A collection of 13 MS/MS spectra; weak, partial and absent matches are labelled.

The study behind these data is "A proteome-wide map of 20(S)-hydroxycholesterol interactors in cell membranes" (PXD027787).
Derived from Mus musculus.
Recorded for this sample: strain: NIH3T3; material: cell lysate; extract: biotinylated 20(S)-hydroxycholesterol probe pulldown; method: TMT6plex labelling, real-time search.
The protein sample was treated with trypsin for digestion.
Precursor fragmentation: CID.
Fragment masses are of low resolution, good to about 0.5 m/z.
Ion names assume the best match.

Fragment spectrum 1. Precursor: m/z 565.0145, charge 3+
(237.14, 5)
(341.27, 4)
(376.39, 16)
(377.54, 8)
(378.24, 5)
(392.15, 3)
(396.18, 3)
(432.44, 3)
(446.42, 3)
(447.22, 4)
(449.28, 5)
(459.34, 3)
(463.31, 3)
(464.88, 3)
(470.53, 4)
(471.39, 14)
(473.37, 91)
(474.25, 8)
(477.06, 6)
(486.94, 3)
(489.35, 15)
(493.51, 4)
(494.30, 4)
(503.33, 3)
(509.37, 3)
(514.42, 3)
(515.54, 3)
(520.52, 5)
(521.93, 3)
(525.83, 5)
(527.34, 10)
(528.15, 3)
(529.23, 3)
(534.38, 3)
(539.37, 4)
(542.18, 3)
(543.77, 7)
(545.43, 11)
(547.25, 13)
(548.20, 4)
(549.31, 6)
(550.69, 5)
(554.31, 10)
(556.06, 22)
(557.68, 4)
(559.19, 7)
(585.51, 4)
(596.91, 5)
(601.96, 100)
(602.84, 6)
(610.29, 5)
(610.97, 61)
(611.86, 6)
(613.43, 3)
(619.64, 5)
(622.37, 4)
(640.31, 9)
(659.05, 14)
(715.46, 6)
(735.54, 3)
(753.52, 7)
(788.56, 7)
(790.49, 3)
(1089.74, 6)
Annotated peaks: 376.39: y1, 489.35: y2, 788.56: y5, 610.97: y8++, 471.39: b2, 1089.74: b7, 545.43: b7++, 601.96: b8++
Peptide matches: {"(tmt)-LQFERADLLK(tmt) via the M+2 peak": "95%"}
Order not fixed by the main ion series: L1-Q2, F3-R5, A6-D7

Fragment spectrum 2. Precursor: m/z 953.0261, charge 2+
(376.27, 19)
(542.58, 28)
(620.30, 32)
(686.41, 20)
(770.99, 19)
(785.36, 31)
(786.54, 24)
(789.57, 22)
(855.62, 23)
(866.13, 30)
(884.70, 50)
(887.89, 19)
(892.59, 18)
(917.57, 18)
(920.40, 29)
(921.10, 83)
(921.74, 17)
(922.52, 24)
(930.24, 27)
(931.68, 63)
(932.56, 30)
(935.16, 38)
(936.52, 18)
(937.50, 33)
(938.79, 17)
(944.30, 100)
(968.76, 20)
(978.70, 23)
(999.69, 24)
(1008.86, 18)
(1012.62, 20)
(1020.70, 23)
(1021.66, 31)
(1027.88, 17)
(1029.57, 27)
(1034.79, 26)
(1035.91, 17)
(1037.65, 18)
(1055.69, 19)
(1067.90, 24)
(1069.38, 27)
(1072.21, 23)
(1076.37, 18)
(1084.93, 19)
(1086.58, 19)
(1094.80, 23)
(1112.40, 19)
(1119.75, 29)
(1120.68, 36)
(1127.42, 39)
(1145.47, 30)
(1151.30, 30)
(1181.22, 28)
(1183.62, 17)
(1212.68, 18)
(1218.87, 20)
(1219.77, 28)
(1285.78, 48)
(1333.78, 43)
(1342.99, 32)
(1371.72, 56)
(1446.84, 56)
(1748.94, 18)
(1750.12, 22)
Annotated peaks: 892.59: y8, 1020.70: y9, 1119.75: y10, 1218.87: y11, 686.41: b4, 785.36: b5, 884.70: b6, 1012.62: b7, 1212.68: b9-H2O, 1055.69: a8
Peptide matches: {"(tmt)-NDINVVQAFEVLASR via the M+1 peak": "30%"}

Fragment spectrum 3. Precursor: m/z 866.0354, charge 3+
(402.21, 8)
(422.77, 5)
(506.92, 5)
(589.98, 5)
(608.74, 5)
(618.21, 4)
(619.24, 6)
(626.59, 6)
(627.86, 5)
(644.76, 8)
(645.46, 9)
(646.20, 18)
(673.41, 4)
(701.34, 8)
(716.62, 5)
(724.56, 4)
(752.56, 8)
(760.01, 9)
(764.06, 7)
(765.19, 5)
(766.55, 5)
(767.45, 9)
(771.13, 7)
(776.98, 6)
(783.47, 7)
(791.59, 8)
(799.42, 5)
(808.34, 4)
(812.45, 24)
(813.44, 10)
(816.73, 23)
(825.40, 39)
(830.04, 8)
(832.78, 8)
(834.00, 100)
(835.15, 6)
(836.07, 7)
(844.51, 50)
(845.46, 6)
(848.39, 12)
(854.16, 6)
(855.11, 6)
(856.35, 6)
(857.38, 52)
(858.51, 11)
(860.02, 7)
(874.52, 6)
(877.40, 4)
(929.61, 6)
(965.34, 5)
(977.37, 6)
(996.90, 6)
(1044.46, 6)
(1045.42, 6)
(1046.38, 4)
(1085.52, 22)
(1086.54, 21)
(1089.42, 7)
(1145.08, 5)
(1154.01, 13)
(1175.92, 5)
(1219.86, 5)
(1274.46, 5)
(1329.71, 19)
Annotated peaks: 619.24: y5, 877.40: y7, 589.98: y10++, 844.51: b5, 1044.46: b7, 644.76: b9++, 816.73: b12++, 1045.42: y9-H2O, 845.46: b5 13C, 1046.38: y9-H2O 13C
Peptide matches: {"(tmt)-VEEEQEADEEDVSEEEAEDR via the M+1 peak": "75%"}

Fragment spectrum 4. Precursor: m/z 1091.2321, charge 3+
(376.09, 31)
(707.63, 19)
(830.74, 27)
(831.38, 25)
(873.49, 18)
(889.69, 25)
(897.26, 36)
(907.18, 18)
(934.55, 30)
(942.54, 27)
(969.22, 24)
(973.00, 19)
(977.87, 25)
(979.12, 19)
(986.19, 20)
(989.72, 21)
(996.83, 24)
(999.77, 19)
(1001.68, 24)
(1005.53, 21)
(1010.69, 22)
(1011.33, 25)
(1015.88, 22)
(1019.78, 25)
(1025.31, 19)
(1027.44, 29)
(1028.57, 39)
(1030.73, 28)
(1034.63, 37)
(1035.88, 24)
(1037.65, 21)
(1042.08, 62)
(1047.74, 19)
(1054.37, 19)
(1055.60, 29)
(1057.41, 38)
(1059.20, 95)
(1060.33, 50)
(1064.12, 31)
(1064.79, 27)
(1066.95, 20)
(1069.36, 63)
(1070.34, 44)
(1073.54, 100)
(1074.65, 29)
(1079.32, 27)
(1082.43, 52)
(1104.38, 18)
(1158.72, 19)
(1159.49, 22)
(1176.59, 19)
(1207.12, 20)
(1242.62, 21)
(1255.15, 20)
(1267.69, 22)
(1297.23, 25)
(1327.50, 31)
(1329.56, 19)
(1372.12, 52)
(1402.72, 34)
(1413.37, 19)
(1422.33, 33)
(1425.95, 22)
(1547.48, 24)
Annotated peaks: 376.09: y4, 1057.41: y9, 1158.72: y10, 1069.36: y20++, 1034.63: b7, 1402.72: b11-NH3, 934.55: b16-H2O++
Peptide matches: {"(tmt)-FGAQLQC(cam)VTGQQLAPGQVTLEIYYGGSR via the M+1 peak": "50%", "(tmt)-PTVSPK(tmt)DLELYENWNETFGC(cam)GK(tmt)": "10%"}

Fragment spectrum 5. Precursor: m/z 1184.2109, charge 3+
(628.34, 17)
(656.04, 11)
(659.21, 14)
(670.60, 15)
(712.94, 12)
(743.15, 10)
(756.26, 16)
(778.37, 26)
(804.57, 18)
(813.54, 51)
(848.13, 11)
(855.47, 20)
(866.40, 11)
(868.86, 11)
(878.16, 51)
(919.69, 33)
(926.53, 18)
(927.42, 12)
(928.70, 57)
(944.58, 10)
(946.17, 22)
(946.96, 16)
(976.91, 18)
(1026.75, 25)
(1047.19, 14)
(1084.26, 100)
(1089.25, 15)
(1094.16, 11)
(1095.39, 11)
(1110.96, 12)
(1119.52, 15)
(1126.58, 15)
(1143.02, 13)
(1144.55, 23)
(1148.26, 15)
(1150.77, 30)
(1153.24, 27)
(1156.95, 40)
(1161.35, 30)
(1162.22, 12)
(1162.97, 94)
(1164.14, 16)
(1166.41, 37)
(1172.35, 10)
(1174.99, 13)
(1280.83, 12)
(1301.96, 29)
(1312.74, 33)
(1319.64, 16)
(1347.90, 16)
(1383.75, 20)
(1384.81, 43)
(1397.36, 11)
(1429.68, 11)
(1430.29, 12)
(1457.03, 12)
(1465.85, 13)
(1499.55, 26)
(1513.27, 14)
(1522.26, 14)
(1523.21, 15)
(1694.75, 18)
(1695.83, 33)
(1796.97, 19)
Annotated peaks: 1383.75: y13, 1694.75: y16, 848.13: y16++, 1174.99: y22++, 659.21: b4, 756.26: b5, 855.47: b6, 926.53: b7, 1144.55: b9, 813.54: b14++, 878.16: b15++, 928.70: b16++, 976.91: b17++, 1026.75: b18++, 1084.26: b19++, 1119.52: b20++, 1301.96: b23++, 1429.68: b26++, 1126.58: b9-H2O, 919.69: b16-H2O++, 1312.74: y12 or y25++, 927.42: b7 13C
Peptide matches: {"(tmt)-EEGNPVASMGHSEAETPVDAYSNGQAALM(ox)GER via the M+1 peak": "80%", "(tmt)-EEGNPVASMGHSEAETPVDAYSN(deam)GQAALM(ox)GER": "15%"}

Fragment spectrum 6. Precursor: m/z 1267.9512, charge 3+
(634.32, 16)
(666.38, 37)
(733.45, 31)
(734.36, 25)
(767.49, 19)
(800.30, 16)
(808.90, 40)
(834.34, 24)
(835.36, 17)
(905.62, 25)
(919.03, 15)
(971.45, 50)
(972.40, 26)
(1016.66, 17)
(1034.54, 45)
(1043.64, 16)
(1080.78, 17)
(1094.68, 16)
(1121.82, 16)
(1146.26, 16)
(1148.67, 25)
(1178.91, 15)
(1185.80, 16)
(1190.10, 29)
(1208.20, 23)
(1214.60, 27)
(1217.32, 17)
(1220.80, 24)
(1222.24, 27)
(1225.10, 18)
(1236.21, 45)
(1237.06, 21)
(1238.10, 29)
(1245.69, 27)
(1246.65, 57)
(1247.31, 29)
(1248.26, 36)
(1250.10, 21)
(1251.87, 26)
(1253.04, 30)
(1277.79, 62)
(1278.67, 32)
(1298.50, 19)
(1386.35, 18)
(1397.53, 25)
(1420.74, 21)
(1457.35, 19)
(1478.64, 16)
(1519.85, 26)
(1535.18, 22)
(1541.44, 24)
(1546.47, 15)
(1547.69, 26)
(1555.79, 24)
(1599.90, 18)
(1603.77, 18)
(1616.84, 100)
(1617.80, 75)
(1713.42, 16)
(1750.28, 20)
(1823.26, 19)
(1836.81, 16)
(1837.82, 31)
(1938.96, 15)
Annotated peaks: 666.38: y5, 767.49: y6, 971.45: y8, 1519.85: y12, 1616.84: y13, 808.90: y13++, 1836.81: y15, 919.03: y15++, 1535.18: y27++, 634.32: b3, 733.45: b4, 905.62: b6, 1034.54: b7, 1148.67: b8, 1277.79: b9, 1603.77: b13, 1750.28: b29++, 1016.66: b7-H2O, 972.40: y8 13C, 1278.67: b9 13C, 1617.80: y13 13C
Peptide matches: {"(tmt)-FWAVTAENEPTAGLFTGYPFQC(cam)LGFTPEHQR via the M+1 peak": "98%"}
Order not fixed by the main ion series: F1-A3, T5-A6, P10-G13, L14-T16, G17-Y18, F20-L23, G24-F25, P27-H29, Q30-R31

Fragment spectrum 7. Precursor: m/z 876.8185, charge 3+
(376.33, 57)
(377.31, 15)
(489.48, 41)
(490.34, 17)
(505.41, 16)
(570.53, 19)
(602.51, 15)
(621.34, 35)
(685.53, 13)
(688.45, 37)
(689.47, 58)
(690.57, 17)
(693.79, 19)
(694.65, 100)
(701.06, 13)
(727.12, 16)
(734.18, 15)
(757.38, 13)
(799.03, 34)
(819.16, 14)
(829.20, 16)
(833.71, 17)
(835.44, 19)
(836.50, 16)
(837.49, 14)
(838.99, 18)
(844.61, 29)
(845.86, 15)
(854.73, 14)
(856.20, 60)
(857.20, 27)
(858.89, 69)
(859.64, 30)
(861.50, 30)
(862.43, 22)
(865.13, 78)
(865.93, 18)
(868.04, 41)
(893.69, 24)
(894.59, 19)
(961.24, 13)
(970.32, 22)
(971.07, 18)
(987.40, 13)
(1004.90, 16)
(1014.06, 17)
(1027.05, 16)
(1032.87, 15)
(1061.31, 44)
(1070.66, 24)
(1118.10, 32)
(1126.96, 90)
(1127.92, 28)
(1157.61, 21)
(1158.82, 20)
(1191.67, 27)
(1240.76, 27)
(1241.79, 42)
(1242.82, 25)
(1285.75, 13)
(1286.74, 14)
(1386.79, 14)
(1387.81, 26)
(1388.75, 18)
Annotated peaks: 376.33: y1, 489.48: y2, 602.51: y3, 689.47: y4, 893.69: y6, 1240.76: y9, 970.32: y16++, 688.45: b4, 1157.61: b9, 1285.75: b10, 1386.79: b11, 833.71: y13-H2O++, 377.31: y1 13C, 490.34: y2 13C, 690.57: y4 13C
Peptide matches: {"(tmt)-ESEIPASTIQTPSYGFSLLK(tmt) via the M+2 peak": "90%", "(tmt)-ESEIPASTIQ(deam)TPSYGFSLLK(tmt) via the M+1 peak": "10%"}
Order not fixed by the main ion series: E1-I4, P5-I9, P12-Y14, G15-F16

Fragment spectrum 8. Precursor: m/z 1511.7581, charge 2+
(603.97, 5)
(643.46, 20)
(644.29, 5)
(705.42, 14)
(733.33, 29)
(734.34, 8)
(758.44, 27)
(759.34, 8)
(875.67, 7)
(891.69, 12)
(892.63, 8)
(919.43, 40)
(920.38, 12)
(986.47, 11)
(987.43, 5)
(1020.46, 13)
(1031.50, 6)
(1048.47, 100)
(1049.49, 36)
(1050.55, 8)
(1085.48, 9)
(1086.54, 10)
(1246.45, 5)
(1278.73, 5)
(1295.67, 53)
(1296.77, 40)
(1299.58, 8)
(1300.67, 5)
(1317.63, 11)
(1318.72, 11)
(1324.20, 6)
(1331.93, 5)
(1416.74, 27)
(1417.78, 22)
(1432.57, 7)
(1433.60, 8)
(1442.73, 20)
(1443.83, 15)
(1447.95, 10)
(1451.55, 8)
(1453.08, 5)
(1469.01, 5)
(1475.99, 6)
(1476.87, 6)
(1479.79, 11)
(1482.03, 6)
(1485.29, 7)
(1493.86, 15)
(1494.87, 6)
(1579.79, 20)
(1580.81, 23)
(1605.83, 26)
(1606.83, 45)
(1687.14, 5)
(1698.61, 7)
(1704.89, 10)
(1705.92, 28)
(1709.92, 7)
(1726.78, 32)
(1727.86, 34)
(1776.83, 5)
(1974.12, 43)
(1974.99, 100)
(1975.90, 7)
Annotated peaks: 643.46: y6, 758.44: y7, 986.47: y9, 1085.48: y10, 1295.67: y12, 1442.73: y13, 1605.83: y14, 1704.89: y15, 1974.12: y18, 733.33: b5, 919.43: b6, 1048.47: b7, 1246.45: b9, 1317.63: b10, 1416.74: b11, 1579.79: b12, 1726.78: b13, 1278.73: y12-NH3, 1031.50: b7-NH3, 1299.58: b10-H2O, 705.42: a5, 1020.46: a7, 644.29: y6 13C, 734.34: b5 13C, 759.34: y7 13C, 920.38: b6 13C, 1049.49: b7 13C, 1296.77: y12 13C, 1300.67: b10-H2O 13C, 1318.72: b10 13C, 1417.78: b11 13C, 1443.83: y13 13C, 1580.81: b12 13C, 1727.86: b13 13C
Peptide matches: {"(tmt)-SEASEWEPTAVYFPLVLDDVNPSAR via the M+1 peak": "99%"}
Order not fixed by the main ion series: S1-E5, P8-T9, P14-L15, L17-D18, V20-R25

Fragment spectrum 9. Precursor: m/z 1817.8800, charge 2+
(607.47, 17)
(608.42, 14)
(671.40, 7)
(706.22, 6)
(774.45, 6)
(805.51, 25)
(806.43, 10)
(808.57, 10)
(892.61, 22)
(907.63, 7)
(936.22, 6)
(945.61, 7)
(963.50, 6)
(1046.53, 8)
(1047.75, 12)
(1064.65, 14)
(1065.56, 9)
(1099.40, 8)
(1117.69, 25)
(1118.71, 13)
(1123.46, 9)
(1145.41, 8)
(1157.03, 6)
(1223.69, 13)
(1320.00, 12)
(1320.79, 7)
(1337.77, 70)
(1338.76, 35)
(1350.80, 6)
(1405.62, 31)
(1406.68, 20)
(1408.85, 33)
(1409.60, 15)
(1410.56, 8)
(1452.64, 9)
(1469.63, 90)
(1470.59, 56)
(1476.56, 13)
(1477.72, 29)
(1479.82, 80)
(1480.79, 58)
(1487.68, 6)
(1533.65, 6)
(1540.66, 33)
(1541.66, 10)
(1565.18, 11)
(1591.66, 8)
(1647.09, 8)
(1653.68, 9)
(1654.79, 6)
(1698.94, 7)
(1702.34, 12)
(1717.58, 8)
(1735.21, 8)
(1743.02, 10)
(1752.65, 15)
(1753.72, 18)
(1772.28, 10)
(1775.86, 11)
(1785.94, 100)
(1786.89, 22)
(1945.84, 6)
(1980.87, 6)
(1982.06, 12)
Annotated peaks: 671.40: y5, 1469.63: y12, 1540.66: y13, 1653.68: y14, 607.47: b3, 805.51: b5, 892.61: b6, 963.50: b7, 1064.65: b8, 1337.77: b11, 1408.85: b12, 1479.82: b13, 1452.64: y12-NH3, 945.61: b7-H2O, 1046.53: b8-H2O, 1117.69: b9-H2O, 806.43: b5 13C, 1118.71: b9-H2O 13C, 1338.76: b11 13C, 1470.59: y12 13C, 1480.79: b13 13C, 1541.66: y13 13C, 1654.79: y14 13C
Peptide matches: {"(tmt)-YTIVVSATASDAAPLQYLAPYSGC(cam)SM(ox)GEYFR via the M+1 peak": "90%"}
Order not fixed by the main ion series: Y1-I3, A9-D11, P14-Y17, P20-M26, G27-R31

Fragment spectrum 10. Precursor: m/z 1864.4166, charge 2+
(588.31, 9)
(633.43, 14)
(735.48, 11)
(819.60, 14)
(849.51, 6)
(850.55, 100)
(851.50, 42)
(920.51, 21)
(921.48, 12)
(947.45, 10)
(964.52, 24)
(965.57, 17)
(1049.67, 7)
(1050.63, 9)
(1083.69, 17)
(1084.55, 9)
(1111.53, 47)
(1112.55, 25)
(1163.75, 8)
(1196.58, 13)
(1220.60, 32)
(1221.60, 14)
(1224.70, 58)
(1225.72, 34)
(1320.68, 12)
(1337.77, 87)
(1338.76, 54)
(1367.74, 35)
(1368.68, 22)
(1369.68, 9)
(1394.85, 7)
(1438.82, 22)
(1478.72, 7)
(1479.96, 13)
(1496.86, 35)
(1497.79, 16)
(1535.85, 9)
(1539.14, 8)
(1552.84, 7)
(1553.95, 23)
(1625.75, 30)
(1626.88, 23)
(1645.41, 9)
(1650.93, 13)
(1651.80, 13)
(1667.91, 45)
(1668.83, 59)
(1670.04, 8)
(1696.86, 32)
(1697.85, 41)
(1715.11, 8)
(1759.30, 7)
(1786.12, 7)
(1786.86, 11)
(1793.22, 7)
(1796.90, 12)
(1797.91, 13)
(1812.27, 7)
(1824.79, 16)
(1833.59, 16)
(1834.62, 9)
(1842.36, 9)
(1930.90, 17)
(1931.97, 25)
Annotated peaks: 633.43: y4, 819.60: y5, 920.51: y6, 1049.67: y7, 1163.75: y8, 1220.60: y9, 1367.74: y10, 1625.75: y12, 1696.86: y13, 1930.90: y15, 588.31: b4, 735.48: b5, 850.55: b6, 964.52: b7, 1111.53: b8, 1224.70: b9, 1337.77: b10, 1438.82: b11, 1552.84: b12, 1667.91: b13, 1796.90: b14, 1478.72: y11-H2O, 947.45: b7-NH3, 1320.68: b10-NH3, 1535.85: b12-NH3, 1650.93: b13-NH3, 1196.58: a9, 1496.86: y11 or y24++, 851.50: b6 13C, 921.48: y6 13C, 965.57: b7 13C, 1112.55: b8 13C, 1221.60: y9 13C, 1225.72: b9 13C, 1338.76: b10 13C, 1368.68: y10 13C, 1626.88: y12 13C, 1651.80: b13-NH3 13C, 1797.91: b14 13C
Peptide matches: {"(tmt)-SGTIFDNFLITNDEAYAEEFGNETWGVTK(tmt) via the M+1 peak": "98%"}
Order not fixed by the main ion series: S1-I4, A15-Y16, G26-K29

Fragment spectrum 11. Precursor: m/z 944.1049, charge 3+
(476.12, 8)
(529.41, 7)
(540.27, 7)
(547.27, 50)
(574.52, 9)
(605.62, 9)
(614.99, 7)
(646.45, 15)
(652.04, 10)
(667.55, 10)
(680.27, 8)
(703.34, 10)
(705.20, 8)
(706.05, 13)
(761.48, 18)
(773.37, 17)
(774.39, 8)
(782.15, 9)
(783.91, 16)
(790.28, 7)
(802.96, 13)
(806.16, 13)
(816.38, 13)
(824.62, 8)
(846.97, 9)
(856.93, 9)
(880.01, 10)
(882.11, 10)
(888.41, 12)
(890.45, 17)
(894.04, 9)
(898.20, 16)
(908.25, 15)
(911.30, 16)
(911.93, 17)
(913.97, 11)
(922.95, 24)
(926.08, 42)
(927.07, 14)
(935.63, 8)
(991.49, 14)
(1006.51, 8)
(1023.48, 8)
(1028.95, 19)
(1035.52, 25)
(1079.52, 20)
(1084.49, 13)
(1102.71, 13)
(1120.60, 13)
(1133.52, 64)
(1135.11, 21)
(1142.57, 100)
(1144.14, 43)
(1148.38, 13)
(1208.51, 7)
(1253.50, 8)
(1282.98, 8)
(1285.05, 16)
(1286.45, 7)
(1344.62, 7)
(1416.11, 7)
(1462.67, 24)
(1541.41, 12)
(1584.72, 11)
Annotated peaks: 547.27: y5, 646.45: y6, 761.48: y7, 890.45: y8, 991.49: y9, 1120.60: y10, 1584.72: y14, 1028.95: y16++, 1079.52: y17++, 1144.14: y18++, 1208.51: y19++, 806.16: y19+++, 667.55: b10++, 1462.67: b11, 1035.52: b16++, 1142.57: b18++, 1285.05: b21++, 529.41: y5-H2O, 773.37: b12-H2O++, 846.97: b13-H2O++, 1133.52: b18-H2O++
Peptide matches: {"LAETEETDK(tmt)SETM(ox)ETEDVPTSSR": "99%"}
Order not fixed by the main ion series: L1-T4, D8-K9, T12-M13, P19-S21, S22-R23

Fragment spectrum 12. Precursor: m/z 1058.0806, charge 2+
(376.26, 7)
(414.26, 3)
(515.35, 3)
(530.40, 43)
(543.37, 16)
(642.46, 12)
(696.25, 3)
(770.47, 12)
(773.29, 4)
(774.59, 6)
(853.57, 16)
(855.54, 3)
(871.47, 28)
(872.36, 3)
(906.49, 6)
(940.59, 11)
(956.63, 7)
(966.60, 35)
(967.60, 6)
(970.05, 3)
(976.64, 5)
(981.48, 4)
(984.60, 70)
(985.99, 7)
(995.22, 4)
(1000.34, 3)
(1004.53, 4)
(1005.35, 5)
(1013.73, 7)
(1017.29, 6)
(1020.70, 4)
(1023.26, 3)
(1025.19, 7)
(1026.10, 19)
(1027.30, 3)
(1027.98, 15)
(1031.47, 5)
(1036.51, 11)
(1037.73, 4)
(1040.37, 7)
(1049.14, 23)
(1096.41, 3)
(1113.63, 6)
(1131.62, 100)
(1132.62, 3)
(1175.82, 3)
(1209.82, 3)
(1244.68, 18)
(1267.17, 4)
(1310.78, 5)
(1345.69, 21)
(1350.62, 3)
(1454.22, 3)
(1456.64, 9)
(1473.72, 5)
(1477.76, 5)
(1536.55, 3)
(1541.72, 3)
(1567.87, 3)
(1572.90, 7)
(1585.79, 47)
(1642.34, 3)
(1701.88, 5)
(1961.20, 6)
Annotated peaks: 376.26: y1, 530.40: y3, 906.49: y6, 1131.62: y8, 1244.68: y9, 1345.69: y10, 1473.72: y11, 1572.90: y12, 1701.88: y13, 414.26: b2, 543.37: b3, 642.46: b4, 770.47: b5, 871.47: b6, 984.60: b7, 1209.82: b9, 1310.78: b10, 1585.79: b12, 1113.63: y8-H2O, 1456.64: y11-NH3, 853.57: b6-H2O, 966.60: b7-H2O, 1567.87: b12-H2O, 515.35: a3, 956.63: a7, 1049.14: precursor-H2O++, 872.36: b6 13C, 1132.62: y8 13C
Peptide matches: {"(tmt)-ALEVQTLPQTC(cam)DGPK(tmt)": "99%"}
Order not fixed by the main ion series: A1-L2, P8-Q9, C11-D12, G13-P14

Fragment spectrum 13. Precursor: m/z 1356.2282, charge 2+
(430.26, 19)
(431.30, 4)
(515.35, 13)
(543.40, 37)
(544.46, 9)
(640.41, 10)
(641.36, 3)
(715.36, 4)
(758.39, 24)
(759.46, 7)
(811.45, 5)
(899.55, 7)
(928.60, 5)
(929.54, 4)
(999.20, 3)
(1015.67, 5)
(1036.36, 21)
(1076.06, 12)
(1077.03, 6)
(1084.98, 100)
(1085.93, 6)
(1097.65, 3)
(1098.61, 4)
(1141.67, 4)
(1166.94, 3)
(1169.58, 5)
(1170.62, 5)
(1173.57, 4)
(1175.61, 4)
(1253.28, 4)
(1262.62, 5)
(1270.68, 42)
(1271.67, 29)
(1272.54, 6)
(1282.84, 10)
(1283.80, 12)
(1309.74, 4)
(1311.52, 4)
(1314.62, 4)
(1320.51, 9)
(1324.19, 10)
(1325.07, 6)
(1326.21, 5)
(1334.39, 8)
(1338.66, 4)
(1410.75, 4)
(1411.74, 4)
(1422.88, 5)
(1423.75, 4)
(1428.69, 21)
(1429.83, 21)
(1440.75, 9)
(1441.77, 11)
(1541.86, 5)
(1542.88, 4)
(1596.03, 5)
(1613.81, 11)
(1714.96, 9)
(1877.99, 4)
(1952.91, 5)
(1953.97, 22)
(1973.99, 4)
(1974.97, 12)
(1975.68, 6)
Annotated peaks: 758.39: y6, 928.60: y8, 1015.67: y9, 1173.57: y11, 1270.68: y12, 1428.69: y14, 1541.86: y15, 1973.99: y19, 1036.36: y20++, 1084.98: y21++, 430.26: b2, 543.40: b3, 640.41: b4, 1169.58: b9, 1282.84: b10, 1440.75: b12, 1410.75: y14-H2O, 1422.88: b12-H2O, 515.35: a3, 1141.67: a9, 431.30: b2 13C, 544.46: b3 13C, 641.36: b4 13C, 759.46: y6 13C, 1271.67: y12 13C, 1423.75: b12-H2O 13C, 1429.83: y14 13C, 1542.88: y15 13C
Peptide matches: {"(tmt)-AELPPPYTAIASPGTSGIPVINC(cam)R via the M+1 peak": "98%"}
Order not fixed by the main ion series: A1-E2, P6-A9, A11-S12, G14-T15, G17-I18, P19-R24